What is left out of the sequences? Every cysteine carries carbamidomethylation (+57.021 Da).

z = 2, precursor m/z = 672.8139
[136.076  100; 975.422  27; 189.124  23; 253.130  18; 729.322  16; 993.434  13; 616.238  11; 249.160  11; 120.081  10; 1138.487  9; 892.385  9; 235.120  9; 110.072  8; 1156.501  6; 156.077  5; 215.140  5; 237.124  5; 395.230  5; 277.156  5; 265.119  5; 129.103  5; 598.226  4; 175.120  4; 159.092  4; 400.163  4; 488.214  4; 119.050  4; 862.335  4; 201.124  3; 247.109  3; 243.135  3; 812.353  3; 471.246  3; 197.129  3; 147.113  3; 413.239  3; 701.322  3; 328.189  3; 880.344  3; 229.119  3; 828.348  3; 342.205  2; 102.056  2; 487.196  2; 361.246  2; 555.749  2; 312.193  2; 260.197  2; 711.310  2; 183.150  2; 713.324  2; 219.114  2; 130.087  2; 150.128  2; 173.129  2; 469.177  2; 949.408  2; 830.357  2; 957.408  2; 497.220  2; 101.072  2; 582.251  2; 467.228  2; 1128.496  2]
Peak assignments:
189.124,y2 +IG
400.163,b3 +FDH
487.196,b4 +S
616.238,b5 +E
729.322,b6 +I
892.385,b7 +Y
993.434,b8 +T
497.220,b8^2
1156.501,b9 +Y
598.226,b5-H2O
711.310,b6-H2O
975.422,b8-H2O
488.214,b8-H2O^2
1138.487,b9-H2O
1128.496,a9
215.140,int EI-CO
237.124,int YT-CO
243.135,int EI
247.109,int YT-H2O
249.160,int IY-CO
265.119,int YT
277.156,int IY
467.228,int HSEI
102.056,imm. E
110.072,imm. H
120.081,imm. F
136.076,imm. Y
Assignment: FDHSEIYTYIG
Match probability: 99%
Mods: none | Elemental formula: C63H85N13O20 | Bond coverage: 7 of 10 | Neutral mass: 1343.613 Da | Order not fixed by the main ion series: F1-H3, I10-G11

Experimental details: The sample is from Homo sapiens. Experimental condition: strain: SK-MEL-103; material: cells; treatment: bait: FLAG-S-NRAS Q61R; extract: tandem affinity purification (anti-FLAG then S-protein). The proteins underwent trypsin digestion. The mass spectrometer used was Q Exactive, with HCD as the fragmentation method.